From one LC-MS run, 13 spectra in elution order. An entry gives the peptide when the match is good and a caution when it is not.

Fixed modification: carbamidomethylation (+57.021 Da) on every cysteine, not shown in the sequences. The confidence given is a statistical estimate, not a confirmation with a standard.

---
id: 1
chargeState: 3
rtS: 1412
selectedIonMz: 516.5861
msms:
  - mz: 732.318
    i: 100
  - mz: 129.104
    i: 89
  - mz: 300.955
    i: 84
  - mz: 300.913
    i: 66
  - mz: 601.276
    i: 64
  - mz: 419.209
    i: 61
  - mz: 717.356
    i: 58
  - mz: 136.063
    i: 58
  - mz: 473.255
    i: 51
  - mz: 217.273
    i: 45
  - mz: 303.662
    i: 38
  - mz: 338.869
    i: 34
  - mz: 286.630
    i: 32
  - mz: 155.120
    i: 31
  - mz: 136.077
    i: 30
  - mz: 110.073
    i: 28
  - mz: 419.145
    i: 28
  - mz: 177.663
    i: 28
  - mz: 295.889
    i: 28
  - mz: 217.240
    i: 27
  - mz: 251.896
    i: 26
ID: none found
Precursor neutral mass: 1546.736 Da

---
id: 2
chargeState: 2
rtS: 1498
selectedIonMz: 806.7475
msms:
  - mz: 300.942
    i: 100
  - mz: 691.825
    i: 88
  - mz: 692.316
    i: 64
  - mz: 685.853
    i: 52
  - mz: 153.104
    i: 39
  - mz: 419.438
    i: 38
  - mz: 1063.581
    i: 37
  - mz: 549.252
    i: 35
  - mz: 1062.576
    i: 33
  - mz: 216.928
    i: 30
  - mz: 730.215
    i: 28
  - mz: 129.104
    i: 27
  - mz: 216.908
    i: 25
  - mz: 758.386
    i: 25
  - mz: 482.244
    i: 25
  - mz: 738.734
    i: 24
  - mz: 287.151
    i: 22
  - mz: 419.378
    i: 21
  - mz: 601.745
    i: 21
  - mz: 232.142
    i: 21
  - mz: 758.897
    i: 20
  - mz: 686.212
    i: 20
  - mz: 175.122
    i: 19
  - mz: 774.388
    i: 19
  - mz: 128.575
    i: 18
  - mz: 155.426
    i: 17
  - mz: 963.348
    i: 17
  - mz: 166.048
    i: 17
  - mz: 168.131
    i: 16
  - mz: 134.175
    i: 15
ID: not identified
Precursor neutral mass: 1611.480 Da

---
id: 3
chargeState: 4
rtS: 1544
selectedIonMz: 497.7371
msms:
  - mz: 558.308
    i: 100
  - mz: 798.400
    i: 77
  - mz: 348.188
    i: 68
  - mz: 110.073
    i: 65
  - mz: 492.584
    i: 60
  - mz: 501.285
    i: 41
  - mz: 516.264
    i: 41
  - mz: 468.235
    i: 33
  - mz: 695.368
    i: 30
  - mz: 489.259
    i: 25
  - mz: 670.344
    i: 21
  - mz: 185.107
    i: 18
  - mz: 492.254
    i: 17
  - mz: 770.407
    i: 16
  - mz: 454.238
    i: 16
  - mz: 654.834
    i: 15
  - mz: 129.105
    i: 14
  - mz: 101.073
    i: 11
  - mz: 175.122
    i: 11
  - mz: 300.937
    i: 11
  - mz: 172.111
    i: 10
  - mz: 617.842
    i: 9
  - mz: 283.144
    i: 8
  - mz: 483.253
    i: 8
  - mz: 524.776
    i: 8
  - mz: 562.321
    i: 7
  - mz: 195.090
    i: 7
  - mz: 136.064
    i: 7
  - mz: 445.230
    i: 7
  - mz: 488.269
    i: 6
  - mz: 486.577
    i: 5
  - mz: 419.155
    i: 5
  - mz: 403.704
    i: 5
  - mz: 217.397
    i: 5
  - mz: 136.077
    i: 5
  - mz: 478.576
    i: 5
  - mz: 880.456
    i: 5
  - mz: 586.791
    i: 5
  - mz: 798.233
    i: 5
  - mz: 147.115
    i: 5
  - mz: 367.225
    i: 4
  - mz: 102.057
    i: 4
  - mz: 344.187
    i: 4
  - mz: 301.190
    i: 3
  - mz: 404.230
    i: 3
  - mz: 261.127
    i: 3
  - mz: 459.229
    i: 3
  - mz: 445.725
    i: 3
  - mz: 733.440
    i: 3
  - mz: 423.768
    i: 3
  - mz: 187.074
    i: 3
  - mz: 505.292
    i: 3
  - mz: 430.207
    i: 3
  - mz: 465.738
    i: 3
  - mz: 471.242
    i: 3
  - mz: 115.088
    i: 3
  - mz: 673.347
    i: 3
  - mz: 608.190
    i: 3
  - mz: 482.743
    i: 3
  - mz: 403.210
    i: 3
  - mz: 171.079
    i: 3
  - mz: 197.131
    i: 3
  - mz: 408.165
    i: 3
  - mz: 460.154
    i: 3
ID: CTECGEQNYISTKNKR
Certainty: very likely
Lower-ranked matches: none
Theoretical neutral mass: 1986.8888 Da; Precursor mass error: +15.3 ppm; Species: Brochothrix thermosphacta; Precursor neutral mass: 1986.919 Da; Order not shown by the fragments: C1-G5, E6-Q7, S11-K15
Fragment assignments: [(175.122, "y1"), (733.440, "y6"), (367.225, "y6^2"), (423.768, "y7^2"), (505.292, "y8^2"), (562.321, "y9^2"), (608.190, "b5"), (617.842, "y10-NH3^2"), (101.073, "Q immonium"), (102.057, "E immonium"), (136.077, "Y immonium")]

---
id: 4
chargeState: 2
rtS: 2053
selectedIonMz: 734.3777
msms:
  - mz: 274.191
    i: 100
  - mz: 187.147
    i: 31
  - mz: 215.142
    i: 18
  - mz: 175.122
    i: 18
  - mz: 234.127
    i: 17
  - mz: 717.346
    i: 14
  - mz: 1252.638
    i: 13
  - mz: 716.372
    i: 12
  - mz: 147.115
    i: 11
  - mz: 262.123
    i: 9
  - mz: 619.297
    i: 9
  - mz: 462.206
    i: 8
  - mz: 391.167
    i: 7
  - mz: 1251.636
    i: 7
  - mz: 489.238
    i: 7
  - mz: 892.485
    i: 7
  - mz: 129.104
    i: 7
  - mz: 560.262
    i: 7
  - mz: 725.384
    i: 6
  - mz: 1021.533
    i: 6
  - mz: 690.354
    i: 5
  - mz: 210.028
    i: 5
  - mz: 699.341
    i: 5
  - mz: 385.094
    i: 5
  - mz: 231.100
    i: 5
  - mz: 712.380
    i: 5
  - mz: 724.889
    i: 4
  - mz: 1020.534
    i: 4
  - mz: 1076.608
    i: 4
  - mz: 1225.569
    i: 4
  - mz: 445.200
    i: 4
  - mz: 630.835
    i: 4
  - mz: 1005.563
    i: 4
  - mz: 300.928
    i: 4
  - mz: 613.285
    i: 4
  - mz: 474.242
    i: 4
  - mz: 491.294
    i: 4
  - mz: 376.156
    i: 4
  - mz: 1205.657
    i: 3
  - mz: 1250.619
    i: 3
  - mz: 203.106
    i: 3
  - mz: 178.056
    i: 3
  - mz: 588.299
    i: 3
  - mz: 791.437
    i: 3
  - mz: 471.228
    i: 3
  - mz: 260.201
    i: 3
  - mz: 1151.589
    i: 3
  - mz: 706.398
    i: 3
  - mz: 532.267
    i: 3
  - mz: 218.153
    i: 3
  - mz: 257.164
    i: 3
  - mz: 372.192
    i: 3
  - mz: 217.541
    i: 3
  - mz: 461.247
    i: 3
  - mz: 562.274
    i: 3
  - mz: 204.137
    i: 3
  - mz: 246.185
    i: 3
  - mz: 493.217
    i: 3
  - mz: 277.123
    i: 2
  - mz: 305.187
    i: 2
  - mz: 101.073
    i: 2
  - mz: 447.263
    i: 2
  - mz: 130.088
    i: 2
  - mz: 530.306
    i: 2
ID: not identified
Precursor neutral mass: 1466.741 Da

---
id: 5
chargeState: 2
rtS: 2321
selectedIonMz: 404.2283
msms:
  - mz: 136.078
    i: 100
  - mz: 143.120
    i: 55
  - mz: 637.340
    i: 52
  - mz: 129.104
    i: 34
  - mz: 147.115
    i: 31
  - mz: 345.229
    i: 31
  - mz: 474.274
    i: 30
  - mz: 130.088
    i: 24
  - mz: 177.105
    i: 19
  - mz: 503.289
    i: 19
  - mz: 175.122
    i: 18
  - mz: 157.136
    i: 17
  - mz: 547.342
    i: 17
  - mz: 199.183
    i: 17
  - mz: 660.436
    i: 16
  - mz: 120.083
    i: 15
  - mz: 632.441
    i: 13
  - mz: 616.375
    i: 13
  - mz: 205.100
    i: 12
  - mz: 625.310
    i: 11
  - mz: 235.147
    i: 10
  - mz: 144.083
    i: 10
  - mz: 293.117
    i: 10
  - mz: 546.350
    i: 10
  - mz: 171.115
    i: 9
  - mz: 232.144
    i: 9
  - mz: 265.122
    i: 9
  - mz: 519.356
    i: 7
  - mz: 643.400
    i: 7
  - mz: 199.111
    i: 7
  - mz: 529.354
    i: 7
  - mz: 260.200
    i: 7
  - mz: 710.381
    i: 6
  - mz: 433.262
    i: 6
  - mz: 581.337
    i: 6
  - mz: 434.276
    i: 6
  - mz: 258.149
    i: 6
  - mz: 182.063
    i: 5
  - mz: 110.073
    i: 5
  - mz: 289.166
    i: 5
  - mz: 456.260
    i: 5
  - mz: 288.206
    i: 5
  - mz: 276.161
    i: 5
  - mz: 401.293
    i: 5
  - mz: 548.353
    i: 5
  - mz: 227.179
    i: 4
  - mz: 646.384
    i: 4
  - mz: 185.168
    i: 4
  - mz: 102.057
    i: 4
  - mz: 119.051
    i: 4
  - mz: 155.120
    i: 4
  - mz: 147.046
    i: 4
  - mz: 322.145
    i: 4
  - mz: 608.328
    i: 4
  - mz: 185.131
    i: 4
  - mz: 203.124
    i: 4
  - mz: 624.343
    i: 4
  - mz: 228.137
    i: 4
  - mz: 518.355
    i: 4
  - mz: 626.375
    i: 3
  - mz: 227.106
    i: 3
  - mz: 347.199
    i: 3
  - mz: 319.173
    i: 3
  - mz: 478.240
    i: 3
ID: GLYEIGR
Certainty: likely
Lower-ranked matches: none
Precursor neutral mass: 806.442 Da
Fragment assignments: [(175.122, "y1"), (232.144, "y2"), (345.229, "y3"), (474.274, "y4"), (637.340, "y5"), (319.173, "y5^2"), (171.115, "b2"), (456.260, "y4-H2O"), (143.120, "a2"), (102.057, "E immonium"), (136.078, "Y immonium")]

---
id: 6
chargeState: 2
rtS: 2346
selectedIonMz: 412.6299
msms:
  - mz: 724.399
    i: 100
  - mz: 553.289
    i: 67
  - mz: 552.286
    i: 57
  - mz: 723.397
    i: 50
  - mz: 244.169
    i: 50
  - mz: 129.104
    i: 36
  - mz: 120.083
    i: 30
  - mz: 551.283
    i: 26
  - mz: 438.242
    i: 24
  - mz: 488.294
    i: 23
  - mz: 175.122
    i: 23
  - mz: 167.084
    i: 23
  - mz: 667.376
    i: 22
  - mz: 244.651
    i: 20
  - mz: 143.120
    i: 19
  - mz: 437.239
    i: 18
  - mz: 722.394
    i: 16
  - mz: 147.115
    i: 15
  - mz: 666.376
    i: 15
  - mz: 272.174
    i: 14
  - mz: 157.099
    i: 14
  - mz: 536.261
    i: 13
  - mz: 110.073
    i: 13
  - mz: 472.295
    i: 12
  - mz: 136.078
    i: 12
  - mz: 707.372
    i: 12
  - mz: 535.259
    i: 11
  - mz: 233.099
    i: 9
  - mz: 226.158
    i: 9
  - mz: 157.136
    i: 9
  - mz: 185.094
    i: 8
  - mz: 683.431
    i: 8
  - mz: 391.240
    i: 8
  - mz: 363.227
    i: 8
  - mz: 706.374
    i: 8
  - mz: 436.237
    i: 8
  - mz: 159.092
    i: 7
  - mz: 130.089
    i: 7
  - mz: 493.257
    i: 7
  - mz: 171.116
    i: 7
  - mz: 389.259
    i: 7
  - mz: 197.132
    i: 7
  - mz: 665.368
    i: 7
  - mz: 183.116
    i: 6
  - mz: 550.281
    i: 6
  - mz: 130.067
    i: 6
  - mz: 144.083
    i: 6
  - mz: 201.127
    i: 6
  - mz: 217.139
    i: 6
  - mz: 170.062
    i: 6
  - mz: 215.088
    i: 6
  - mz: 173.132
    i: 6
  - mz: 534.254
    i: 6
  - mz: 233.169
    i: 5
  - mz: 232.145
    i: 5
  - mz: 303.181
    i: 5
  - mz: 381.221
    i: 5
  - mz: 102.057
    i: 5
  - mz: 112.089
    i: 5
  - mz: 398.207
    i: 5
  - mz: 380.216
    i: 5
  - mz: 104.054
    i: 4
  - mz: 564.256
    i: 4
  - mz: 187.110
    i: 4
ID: not identified
Precursor neutral mass: 823.245 Da

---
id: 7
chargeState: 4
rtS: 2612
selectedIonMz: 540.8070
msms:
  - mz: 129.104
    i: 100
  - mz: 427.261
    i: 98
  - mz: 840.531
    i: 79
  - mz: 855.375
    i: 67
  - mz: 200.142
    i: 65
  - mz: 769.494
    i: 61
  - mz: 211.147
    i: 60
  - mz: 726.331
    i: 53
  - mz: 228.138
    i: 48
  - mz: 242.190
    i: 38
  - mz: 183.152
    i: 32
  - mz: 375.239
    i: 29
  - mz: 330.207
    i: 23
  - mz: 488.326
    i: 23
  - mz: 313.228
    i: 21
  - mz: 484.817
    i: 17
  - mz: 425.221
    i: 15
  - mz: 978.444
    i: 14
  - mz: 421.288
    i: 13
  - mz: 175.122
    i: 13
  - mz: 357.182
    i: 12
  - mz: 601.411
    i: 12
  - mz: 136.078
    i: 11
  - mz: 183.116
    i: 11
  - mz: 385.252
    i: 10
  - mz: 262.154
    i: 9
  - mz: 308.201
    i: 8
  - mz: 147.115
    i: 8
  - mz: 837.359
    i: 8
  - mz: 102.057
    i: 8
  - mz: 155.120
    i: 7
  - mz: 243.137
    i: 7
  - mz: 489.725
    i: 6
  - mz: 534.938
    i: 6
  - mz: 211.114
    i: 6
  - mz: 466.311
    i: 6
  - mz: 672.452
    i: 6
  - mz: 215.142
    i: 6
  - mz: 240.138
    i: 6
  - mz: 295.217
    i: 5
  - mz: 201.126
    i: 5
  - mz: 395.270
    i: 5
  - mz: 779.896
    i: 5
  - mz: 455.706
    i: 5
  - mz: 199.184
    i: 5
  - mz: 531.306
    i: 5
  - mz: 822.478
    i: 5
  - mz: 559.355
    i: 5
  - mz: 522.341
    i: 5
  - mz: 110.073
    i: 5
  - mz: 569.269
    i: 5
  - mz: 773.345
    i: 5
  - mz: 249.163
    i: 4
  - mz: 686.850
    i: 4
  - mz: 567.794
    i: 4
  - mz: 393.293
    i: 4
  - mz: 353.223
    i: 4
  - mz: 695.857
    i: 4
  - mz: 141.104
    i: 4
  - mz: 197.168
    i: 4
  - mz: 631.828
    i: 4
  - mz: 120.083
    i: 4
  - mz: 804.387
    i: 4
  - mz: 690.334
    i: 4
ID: unassigned
Precursor neutral mass: 2159.199 Da

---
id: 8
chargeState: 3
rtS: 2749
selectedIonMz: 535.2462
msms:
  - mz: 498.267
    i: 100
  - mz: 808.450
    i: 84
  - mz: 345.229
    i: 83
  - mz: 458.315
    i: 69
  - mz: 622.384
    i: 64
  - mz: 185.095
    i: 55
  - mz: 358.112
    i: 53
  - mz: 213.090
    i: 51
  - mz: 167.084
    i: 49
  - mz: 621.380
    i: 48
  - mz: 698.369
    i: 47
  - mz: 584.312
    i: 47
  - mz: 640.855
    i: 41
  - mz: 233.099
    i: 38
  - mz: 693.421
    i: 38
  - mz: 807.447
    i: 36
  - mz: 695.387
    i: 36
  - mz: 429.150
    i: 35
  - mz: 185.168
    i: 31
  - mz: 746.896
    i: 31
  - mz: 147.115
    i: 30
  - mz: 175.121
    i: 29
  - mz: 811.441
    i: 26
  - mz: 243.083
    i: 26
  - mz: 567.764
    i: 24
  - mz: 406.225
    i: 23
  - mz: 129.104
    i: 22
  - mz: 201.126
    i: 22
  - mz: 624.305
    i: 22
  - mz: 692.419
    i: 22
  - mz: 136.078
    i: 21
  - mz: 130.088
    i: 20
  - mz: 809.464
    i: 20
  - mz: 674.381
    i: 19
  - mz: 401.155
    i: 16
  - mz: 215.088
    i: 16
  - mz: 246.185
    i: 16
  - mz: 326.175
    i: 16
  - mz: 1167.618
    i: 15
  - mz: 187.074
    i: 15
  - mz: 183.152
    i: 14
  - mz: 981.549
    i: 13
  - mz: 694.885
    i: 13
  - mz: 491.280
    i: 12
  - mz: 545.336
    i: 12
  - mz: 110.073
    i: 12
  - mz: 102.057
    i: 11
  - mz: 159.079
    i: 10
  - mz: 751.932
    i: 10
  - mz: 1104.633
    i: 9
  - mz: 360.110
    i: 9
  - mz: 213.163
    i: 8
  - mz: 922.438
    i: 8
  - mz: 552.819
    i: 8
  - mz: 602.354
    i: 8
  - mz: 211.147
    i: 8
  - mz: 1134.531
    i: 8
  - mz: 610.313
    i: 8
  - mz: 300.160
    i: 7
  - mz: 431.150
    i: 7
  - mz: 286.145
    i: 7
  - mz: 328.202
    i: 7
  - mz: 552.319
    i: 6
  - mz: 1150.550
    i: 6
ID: unknown
Precursor neutral mass: 1602.717 Da

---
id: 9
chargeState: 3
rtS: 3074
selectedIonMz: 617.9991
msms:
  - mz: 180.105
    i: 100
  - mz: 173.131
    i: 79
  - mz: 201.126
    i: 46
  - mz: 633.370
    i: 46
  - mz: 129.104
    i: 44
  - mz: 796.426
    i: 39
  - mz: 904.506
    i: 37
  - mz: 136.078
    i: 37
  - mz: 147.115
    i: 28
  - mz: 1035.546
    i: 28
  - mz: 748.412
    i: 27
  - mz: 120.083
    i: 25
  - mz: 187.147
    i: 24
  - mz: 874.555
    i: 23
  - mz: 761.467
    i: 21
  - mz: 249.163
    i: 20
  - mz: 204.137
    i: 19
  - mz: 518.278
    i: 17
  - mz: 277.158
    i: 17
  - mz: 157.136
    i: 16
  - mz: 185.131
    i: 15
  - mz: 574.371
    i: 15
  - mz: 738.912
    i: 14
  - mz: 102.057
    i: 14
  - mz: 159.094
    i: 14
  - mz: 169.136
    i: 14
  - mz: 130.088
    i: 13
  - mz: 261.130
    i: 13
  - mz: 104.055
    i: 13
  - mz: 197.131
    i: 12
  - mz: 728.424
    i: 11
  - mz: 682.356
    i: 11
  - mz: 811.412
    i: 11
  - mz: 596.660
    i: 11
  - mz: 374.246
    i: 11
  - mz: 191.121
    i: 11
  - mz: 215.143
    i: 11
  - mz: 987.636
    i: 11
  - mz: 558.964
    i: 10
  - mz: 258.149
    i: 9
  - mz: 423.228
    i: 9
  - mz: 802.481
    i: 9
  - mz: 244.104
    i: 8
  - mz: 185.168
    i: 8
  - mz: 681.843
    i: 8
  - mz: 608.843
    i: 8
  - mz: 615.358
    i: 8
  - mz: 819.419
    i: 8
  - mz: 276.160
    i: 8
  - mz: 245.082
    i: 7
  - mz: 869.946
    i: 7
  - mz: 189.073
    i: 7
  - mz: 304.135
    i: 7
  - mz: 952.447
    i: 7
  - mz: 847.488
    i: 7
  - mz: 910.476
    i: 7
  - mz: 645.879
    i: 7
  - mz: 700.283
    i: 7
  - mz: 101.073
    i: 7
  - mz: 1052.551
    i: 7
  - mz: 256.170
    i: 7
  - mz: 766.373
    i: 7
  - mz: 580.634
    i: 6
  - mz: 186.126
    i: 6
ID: unidentified
Precursor neutral mass: 1850.975 Da

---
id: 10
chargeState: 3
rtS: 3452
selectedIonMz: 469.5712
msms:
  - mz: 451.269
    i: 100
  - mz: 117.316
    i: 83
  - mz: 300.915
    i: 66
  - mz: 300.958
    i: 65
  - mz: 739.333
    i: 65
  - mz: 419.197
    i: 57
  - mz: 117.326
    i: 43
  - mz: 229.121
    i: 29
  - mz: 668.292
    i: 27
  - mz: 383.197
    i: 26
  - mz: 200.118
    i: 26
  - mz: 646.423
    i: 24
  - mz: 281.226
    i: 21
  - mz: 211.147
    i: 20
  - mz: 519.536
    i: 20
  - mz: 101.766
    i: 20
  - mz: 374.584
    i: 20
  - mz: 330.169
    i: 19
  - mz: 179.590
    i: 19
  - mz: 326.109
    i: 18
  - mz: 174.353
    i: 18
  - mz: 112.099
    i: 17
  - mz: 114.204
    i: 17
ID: no confident match
Precursor neutral mass: 1405.692 Da

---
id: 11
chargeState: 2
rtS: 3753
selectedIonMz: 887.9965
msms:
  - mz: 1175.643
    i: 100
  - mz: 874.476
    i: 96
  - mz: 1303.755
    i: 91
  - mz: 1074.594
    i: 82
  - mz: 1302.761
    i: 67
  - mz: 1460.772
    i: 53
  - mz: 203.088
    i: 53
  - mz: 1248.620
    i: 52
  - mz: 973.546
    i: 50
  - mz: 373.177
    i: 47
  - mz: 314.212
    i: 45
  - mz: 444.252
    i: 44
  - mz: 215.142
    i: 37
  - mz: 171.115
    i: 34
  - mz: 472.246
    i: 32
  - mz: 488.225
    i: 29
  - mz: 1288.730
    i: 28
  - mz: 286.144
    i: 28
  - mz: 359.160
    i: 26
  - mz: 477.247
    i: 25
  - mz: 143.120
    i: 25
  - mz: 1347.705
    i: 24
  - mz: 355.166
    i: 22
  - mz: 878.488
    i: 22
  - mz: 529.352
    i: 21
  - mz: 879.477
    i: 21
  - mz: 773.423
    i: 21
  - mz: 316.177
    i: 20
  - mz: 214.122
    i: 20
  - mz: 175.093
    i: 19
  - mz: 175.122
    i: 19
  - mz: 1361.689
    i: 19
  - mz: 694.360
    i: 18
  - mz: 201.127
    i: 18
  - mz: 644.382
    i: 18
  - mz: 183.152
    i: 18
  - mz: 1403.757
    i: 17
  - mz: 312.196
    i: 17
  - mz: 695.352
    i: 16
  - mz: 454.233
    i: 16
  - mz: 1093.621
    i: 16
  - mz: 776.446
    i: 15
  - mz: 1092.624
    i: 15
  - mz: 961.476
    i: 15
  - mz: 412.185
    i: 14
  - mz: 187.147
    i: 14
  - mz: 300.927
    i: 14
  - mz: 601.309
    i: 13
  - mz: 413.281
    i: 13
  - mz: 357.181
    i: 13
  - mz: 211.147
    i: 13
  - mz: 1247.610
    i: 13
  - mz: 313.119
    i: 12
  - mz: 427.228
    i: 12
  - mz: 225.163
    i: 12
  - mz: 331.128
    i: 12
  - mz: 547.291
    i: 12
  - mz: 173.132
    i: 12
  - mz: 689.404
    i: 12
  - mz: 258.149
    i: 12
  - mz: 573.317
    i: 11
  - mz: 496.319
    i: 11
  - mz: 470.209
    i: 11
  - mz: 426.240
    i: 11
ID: unidentified
Precursor neutral mass: 1773.978 Da

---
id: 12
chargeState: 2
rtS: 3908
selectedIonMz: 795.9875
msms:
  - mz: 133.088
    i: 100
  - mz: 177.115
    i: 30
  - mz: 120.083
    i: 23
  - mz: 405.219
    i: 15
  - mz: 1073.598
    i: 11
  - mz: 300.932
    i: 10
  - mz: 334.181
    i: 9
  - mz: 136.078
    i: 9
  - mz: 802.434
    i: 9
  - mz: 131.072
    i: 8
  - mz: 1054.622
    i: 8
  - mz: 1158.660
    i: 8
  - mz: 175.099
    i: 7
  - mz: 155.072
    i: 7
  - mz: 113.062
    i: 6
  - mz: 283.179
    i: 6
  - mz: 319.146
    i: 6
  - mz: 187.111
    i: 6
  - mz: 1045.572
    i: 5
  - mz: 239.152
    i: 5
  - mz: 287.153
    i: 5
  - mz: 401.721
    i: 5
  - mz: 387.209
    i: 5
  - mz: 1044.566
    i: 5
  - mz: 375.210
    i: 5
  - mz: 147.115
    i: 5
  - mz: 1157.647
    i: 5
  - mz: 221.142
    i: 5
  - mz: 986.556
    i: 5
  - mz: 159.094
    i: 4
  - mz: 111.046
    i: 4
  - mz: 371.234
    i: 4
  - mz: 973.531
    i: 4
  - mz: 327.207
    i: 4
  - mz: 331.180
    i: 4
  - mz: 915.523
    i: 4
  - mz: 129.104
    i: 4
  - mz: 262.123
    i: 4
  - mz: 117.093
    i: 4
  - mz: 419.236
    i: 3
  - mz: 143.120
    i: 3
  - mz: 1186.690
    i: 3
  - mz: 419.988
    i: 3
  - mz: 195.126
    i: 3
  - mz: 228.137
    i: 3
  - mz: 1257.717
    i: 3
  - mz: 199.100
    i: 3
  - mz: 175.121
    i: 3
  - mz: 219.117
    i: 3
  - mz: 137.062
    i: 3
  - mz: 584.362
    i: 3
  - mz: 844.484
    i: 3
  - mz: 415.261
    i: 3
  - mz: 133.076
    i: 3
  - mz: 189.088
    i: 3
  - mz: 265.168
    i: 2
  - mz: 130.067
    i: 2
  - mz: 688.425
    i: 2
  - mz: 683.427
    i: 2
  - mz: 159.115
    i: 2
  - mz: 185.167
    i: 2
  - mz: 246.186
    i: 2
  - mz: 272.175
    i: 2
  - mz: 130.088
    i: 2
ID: unknown
Precursor neutral mass: 1589.960 Da

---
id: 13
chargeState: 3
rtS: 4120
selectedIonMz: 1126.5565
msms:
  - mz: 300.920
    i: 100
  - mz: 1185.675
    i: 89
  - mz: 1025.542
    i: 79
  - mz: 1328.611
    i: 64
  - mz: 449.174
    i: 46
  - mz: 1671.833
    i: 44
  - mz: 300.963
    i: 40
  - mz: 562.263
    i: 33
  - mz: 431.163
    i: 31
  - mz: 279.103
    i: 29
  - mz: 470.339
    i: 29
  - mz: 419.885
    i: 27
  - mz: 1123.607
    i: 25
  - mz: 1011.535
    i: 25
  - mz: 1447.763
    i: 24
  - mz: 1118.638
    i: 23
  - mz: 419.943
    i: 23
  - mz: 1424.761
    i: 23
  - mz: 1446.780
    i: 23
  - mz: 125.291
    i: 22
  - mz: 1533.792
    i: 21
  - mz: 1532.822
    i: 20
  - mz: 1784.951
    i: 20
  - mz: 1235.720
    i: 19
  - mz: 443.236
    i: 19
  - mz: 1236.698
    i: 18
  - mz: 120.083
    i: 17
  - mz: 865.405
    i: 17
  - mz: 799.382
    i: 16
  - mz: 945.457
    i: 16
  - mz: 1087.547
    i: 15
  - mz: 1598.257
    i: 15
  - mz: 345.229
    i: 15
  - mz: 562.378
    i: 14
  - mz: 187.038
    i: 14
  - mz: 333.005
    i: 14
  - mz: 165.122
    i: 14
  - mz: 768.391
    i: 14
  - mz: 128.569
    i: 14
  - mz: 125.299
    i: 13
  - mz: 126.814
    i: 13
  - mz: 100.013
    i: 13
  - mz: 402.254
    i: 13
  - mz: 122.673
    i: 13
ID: no confident match
Precursor neutral mass: 3376.648 Da

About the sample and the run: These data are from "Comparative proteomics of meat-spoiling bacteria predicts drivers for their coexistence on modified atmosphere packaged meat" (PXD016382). Proteolysis: trypsin. The measurements used Q Exactive HF-X as the mass spectrometer and HCD for fragmentation.